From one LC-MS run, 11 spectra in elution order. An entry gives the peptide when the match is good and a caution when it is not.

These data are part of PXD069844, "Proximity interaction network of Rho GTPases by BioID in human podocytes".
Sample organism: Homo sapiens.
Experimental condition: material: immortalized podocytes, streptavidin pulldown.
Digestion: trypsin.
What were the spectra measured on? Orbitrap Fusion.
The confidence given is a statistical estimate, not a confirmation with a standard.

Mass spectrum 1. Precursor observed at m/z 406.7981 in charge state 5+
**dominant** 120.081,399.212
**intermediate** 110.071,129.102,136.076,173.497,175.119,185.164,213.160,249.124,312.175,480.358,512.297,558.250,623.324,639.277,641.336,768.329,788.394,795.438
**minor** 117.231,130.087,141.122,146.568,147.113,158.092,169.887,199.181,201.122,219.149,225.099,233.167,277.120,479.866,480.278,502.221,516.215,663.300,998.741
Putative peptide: VFDEHKEEDLFELSHR
Reliability: 90%
Peak identities:
110.071 imm. H
120.081 imm. F
158.092 y1-17
175.119 y1
201.122 internal LS
219.149 a2
225.099 internal SH
249.124 internal FE-28
277.120 internal FE
312.175 y2
399.212 y3
512.297 y4
623.324 y5-18
641.336 y5
788.394 y6

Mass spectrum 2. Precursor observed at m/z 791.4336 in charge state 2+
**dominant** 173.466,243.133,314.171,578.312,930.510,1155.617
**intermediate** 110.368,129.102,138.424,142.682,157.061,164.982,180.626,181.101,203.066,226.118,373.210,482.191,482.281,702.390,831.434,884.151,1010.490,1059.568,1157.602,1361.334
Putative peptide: LEALPQVESQVAAAR
Reliability: 90%
Peak identities:
226.118 internal PQ
243.133 b2
314.171 b3
578.312 y11^2
702.390 y7
831.434 y8
930.510 y9
1155.617 y11

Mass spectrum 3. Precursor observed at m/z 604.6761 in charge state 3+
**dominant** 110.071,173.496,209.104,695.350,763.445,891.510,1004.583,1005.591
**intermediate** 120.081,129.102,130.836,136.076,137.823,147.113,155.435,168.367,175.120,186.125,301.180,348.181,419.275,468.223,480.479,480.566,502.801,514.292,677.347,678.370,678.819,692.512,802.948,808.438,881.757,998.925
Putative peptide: HAASTVQILGAEKALFR
Reliability: 90%
Peak identities:
110.071 imm. H
120.081 imm. F
175.120 y1
209.104 b2
348.181 b7^2
468.223 b5
502.801 y9^2
677.347 b7-18
695.350 b7
763.445 y6
808.438 b8
891.510 y8

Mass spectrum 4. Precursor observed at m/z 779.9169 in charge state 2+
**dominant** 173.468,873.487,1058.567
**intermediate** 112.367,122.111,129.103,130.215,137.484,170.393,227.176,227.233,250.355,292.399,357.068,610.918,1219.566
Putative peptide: LLLC[+58.0055]GGAPLSATTQR
Reliability: 90%
Peak identities:
227.176 b2
873.487 y8
1058.567 y11
1219.566 y12

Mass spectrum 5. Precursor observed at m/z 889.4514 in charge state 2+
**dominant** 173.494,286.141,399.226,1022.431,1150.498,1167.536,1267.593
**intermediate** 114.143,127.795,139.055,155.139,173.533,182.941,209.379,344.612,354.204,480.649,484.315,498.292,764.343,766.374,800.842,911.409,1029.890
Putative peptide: IGDILVQQFSEENASK
Reliability: 90%
Peak identities:
286.141 b3
399.226 b4
764.343 y7
911.409 y8
1022.431 y9-17
1150.498 y10-17
1167.536 y10

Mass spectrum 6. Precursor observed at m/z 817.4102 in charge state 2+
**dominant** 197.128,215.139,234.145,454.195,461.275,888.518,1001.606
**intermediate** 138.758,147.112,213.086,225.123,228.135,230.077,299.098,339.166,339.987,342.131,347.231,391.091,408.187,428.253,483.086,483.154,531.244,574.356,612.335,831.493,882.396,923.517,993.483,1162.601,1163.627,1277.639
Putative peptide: EINDC[+58.0055]IGGTVLNISK
Reliability: 99%
Peak identities:
147.112 y1
215.139 a2
225.123 b2-18
228.135 internal IN
230.077 internal ND
234.145 y2
339.166 b3-18
347.231 y3
391.091 internal NDC[+58.0055]
428.253 internal TVLN
454.195 b4-18
461.275 y4
574.356 y5
831.493 y8
888.518 y9
1001.606 y10
1162.601 y11
1277.639 y12

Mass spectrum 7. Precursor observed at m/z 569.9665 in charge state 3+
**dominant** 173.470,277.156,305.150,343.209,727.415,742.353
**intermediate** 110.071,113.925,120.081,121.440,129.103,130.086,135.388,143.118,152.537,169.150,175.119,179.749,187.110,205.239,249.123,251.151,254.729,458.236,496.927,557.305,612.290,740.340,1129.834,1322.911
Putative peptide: C[+58.0055]SIHLQLQGLVDPAR
Reliability: 99%
Peak identities:
110.071 imm. H
175.119 y1
343.209 y3
458.236 y4
557.305 y5
727.415 y7
740.340 b6

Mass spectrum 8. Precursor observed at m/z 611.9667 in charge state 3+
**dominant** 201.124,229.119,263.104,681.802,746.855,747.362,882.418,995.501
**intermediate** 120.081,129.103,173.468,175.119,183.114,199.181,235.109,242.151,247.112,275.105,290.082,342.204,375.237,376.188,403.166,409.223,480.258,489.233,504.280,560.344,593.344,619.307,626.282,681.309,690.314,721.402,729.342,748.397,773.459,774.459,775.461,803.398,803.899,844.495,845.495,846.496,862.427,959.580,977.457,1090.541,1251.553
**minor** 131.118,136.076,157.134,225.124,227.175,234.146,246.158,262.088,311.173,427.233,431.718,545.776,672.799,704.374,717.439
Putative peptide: DLILQC[+58.0055]LDDKDESIR
Reliability: 99%
Peak identities:
175.119 y1
199.181 internal LI-28
201.124 a2
227.175 internal LI
229.119 b2
242.151 internal LQ
247.112 internal C[+58.0055]L-28
262.088 internal QC[+58.0055]-28
275.105 internal C[+58.0055]L
290.082 internal QC[+58.0055]
342.204 b3
375.237 y3
403.166 internal LQC[+58.0055]
431.718 y7^2
489.233 y8^2
504.280 y4
545.776 y9^2
619.307 y5
626.282 y10^2
681.309 y11-18^2
681.802 y11-17^2
690.314 y11^2
746.855 y12^2
747.362 y12^2 13C
803.398 y13^2
803.899 y13^2 13C
862.427 y7
977.457 y8
1090.541 y9
1251.553 y10

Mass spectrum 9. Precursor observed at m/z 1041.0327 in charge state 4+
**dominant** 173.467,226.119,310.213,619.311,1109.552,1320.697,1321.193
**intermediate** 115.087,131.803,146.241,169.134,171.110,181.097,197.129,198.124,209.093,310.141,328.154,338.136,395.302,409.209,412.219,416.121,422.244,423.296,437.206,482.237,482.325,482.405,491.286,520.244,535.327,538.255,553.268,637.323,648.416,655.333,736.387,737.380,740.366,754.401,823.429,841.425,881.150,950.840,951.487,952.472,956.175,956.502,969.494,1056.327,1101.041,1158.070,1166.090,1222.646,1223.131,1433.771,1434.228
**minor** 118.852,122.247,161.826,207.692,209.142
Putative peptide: EPEVTVVSQPTEPQPVLIPSININSDSGENKEEIGSLSK
Reliability: 60%
Peak identities:
209.093 b2-18
310.213 internal PVL
328.154 a3
338.136 b3-18
412.219 internal VSQP
422.244 internal PQPV
423.296 internal PVLI
437.206 b4-18
491.286 y5
535.327 internal PQPVL
538.255 b5-18
553.268 internal PTEPQ
637.323 b6-18
648.416 internal PQPVLI
655.333 b6
736.387 b7-18
754.401 b7
823.429 b8-18
951.487 b9-18
952.472 b9-17
969.494 b9
1101.041 y21-17^2
1109.552 y21^2
1166.090 y22^2
1222.646 y23^2
1320.697 y25^2
1321.193 y25^2 13C

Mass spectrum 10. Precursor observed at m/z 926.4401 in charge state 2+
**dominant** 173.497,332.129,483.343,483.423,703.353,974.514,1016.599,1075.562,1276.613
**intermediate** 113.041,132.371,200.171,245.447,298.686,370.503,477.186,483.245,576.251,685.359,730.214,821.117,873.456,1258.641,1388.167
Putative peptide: AVC[+58.0055]MLSNTTAVAEAWAR
Reliability: 90%
Peak identities:
332.129 b3
576.251 b5
703.353 y6
873.456 y8
974.514 y9
1075.562 y10
1258.641 y12-18
1276.613 y12

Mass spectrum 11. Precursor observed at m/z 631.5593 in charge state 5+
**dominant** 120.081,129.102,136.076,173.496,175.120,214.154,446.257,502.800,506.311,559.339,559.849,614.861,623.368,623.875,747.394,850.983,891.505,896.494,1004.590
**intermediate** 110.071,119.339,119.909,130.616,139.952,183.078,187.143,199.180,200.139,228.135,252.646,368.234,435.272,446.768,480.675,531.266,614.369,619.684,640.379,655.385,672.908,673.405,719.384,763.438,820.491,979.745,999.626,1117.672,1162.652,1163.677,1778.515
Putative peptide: LIAHAGSLTNLAKYPASTVQILGAEKALFR
Reliability: 90%
Peak identities:
110.071 imm. H
120.081 imm. F
136.076 imm. Y
175.120 y1
199.180 a2
200.139 internal AK
228.135 internal NL
435.272 b4
446.257 y8^2
502.800 y9^2
506.311 b5
559.339 y10^2
614.369 y11-18^2
614.861 y11-17^2
623.368 y11^2
623.875 y11^2 13C
672.908 y12^2
673.405 y12^2 13C
763.438 b8
850.983 y16^2
891.505 y8
896.494 b18-18^2
1004.590 y9
1117.672 y10
1162.652 b12